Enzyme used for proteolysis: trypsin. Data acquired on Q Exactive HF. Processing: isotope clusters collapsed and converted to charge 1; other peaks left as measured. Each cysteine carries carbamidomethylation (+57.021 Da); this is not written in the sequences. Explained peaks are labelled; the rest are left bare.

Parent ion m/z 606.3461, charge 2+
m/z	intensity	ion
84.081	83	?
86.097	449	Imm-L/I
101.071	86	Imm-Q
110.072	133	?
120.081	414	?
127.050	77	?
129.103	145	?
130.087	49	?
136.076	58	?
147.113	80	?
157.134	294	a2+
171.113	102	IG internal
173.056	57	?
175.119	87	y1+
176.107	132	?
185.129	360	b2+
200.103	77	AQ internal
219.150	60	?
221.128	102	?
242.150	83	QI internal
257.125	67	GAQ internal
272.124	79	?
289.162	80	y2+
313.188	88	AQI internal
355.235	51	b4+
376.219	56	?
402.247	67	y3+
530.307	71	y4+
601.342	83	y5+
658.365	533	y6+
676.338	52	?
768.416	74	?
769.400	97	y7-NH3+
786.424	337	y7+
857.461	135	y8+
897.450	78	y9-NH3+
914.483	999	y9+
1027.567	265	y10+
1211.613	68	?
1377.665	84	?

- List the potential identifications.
  ALIGAQGAQINR (prob. 0.99)